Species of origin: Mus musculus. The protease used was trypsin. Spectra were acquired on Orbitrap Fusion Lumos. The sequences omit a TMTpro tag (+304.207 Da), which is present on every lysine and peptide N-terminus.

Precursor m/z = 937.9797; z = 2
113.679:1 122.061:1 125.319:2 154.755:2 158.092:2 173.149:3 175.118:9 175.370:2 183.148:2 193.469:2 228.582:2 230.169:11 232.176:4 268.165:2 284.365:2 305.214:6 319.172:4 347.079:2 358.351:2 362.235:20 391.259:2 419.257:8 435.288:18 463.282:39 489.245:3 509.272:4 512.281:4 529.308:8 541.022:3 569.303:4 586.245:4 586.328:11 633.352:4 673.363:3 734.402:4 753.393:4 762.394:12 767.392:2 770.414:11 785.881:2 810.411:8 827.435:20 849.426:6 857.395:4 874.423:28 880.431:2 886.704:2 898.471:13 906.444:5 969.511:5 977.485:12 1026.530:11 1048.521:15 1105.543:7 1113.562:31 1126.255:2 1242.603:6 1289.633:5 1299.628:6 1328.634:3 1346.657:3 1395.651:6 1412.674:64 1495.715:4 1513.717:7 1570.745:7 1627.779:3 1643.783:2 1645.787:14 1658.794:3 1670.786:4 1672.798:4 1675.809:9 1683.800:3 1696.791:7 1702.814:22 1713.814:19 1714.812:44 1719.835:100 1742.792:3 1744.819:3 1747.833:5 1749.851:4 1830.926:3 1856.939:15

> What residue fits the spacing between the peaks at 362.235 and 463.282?
Observed 101.047, residue mass 101.048, matched to threonine (T).

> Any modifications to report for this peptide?
Yes, specifically oxidation on P3.

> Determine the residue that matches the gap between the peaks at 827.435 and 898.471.
Difference 71.036, in line with alanine (A) (residue mass 71.037).

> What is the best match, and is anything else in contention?
GTP(+15.99)GESGAAGPSGPIGSR
Certainty: high, 90%
Not ruled out: nothing close

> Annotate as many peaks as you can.
y16 at 1412.67, b2 at 463.28, y13 at 1113.56, b1 at 362.24, y9 at 827.44, a2 at 435.29, b9 at 1048.52, y10 at 898.47, b8 at 977.49, b5 at 762.39, y8 at 770.41, y6 at 586.33, y12 at 1026.53, y1 at 175.12, y5 at 529.31, y9-NH3 at 810.41, b10 at 1105.54, y17 at 1513.72, b6 at 849.43, y16-NH3 at 1395.65, y14 at 1242.60, y15 at 1299.63, intact tag at 305.21, y11 at 969.51, b12 at 1289.63, b7 at 906.44, int PSGPIG at 509.27, y6-NH3 at 569.30, y3 at 319.17, y5-NH3 at 512.28, y8-NH3 at 753.39, a5 at 734.40, b4 at 633.35, y17-H2O at 1495.72, b13-H2O at 1328.63, b13 at 1346.66, y7 at 673.36, y1-NH3 at 158.09, int GPI at 268.17

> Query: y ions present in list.
y1, y3, y5, y6, y7, y8, y9, y10, y11, y12, y13, y14, y15, y16 and y17.